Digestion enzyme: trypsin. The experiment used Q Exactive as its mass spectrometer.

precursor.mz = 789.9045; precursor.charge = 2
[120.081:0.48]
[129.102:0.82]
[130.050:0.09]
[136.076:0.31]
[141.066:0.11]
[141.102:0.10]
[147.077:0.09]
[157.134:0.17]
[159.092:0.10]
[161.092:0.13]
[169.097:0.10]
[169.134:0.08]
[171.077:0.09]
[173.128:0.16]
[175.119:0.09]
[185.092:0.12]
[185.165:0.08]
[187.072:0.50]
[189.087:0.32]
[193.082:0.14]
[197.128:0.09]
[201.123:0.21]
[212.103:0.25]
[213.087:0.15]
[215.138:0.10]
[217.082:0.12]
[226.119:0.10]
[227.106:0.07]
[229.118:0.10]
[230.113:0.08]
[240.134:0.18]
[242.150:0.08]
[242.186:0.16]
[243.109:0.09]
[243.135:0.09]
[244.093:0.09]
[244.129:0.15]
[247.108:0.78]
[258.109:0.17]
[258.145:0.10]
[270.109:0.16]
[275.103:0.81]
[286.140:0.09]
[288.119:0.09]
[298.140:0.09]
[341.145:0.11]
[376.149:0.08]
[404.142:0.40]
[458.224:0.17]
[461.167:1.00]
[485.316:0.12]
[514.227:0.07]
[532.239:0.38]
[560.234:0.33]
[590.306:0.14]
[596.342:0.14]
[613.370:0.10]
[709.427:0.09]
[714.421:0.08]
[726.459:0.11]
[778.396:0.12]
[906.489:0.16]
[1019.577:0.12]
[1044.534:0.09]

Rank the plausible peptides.
* (-17.03)-QYEGVLKKDLQTSS (confident, 99%)

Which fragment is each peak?
Imm-Y = 136.076 | y2 = 193.082 | a2 = 247.108 | b2 = 275.103 | EGV internal = 286.140 | a3 = 376.149 | b3 = 404.142 | DLQT internal = 458.224 | b4 = 461.167 | a5 = 532.239 | b5 = 560.234 | y7 = 778.396 | y8 = 906.489 | y9 = 1019.577 | b9 = 1044.534

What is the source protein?
Large ribosomal subunit protein uL3 (AA0117_g3073, A0A177D6A5, Alternaria alternata), residues 379 to 392.

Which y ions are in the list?
y2, y7, y8 and y9.

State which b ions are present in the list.
b2, b3, b4, b5 and b9.